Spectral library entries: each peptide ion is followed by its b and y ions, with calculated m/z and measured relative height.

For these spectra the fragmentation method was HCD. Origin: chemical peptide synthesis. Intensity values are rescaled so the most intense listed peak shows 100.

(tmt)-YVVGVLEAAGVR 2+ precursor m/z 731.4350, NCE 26
393.23/100 b1 | 473.28/94 y5 |
492.30/93 b2 | 871.50/93 y9 |
1069.64/89 y11 | 970.57/86 y10 |
989.59/82 b7 | 591.37/72 b3 |
175.12/53 y1 | 747.46/39 b5 |
715.41/31 y7 | 1131.66/25 b9 |
1287.75/24 b11 | 860.54/22 b6 |
814.48/20 y8 | 1188.68/18 b10 |
1060.62/17 b8 | 602.33/12 y6 |
402.25/7 y4

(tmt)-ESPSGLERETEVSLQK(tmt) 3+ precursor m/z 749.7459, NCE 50
359.21/100 b1 | 687.35/96 b5 |
446.24/76 b2 | 376.28/62 y1 |
800.44/38 b6 | 504.33/31 y2 |
630.33/30 b4 | 929.48/25 b7 |
704.45/18 y4 | 543.30/11 b3 |
617.42/10 y3 | 901.50/10 y14²⁺ |
658.34/6 b10²⁺ | 722.86/5 b11²⁺ |
803.52/4 y5 | 1444.71/3 b11 |
815.91/2 b13²⁺ | 932.56/2 y6

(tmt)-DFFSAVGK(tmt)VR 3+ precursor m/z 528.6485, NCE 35
175.12/100 y1 | 620.37/92 y9²⁺ |
655.88/67 b8²⁺ | 345.20/50 b1 |
705.41/50 b9²⁺ | 492.27/42 b2 |
797.40/42 b5 | 546.84/33 y8²⁺ |
726.37/33 b4 | 639.33/25 b3 |
429.79/17 y6²⁺ | 473.31/17 y7²⁺ |
688.47/17 y4 | 344.74/8 y4²⁺ |
394.27/8 y5²⁺

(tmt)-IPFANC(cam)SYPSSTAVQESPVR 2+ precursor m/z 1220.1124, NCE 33
343.25/100 b1 | 1257.64/36 y12 |
458.27/18 y4 | 1048.99/18 y19²⁺ |
715.37/9 y6 | 1182.58/9 b8 |
175.12/7 y1 | 658.41/7 b4 |
1019.52/7 b7 | 371.24/4 y3 |
772.46/4 b5 | 814.44/4 y7 |
885.48/4 y8 | 932.49/4 b6 |
1073.56/4 y10 | 1160.59/4 y11 |
1420.71/4 y13 | 1507.74/4 y14 |
440.31/2 b2 | 986.53/2 y9 |
1667.77/2 y15

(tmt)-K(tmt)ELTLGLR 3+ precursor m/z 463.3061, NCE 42
175.12/100 y1 | 465.80/83 b4²⁺ |
358.74/60 b2²⁺ | 550.86/54 b6²⁺ |
415.28/45 b3²⁺ | 522.35/28 b5²⁺ |
559.36/24 y5 | 672.44/22 y6 |
458.31/15 y4 | 345.22/14 y3 |
801.48/13 y7 | 294.22/10 b1²⁺ |
607.40/10 b7²⁺ | 288.20/4 y2 |
716.47/3 b2 | 829.55/3 b3 |
930.60/3 b4 | 1100.71/2 b6 |
587.43/1 b1

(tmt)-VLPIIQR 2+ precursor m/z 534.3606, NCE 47
442.32/100 b2 | 329.24/66 b1 |
175.12/65 y1 | 652.46/26 b4 |
626.40/25 y5 | 539.38/15 b3 |
739.48/10 y6 | 303.18/9 y2 |
416.26/8 y3 | 529.35/3 y4 |
765.54/2 b5

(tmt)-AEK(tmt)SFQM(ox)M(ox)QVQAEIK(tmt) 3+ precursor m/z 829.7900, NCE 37
376.28/100 y1 | 689.44/71 y4 |
489.36/67 y2 | 817.50/60 y5 |
575.34/52 b6²⁺ | 618.40/40 y3 |
916.57/25 y6 | 301.21/18 b1 |
430.25/18 b2 | 511.31/14 b5²⁺ |
1149.67/11 b6 | 437.77/10 b4²⁺ |
648.85/10 b7²⁺ | 1021.61/9 b5 |
1044.63/9 y7 | 394.26/6 b3²⁺ |
874.54/6 b4 | 786.40/4 b9²⁺

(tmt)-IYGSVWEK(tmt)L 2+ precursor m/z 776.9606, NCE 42
343.25/100 b1 | 650.37/53 b4 |
489.36/46 y2 | 749.44/29 b5 |
506.32/26 b2 | 804.48/25 y4 |
618.40/24 y3 | 563.34/23 b3 |
1210.67/14 y8 | 1064.56/12 b7 |
935.52/11 b6 | 1047.60/10 y7 |
903.55/6 y5 | 711.41/3 b8²⁺ |
990.58/3 y6

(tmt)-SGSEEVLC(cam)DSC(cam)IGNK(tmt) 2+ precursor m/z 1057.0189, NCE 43
719.34/100 b5 | 590.30/51 b4 |
547.34/43 y3 | 818.41/42 b6 |
376.28/41 y1 | 317.20/25 b1 |
461.26/23 b3 | 374.22/18 b2 |
490.32/17 y2 | 931.49/17 b7 |
660.42/12 y4 | 907.49/12 y6 |
1206.55/11 b9 | 820.45/9 y5 |
1182.54/4 y8 | 1091.52/3 b8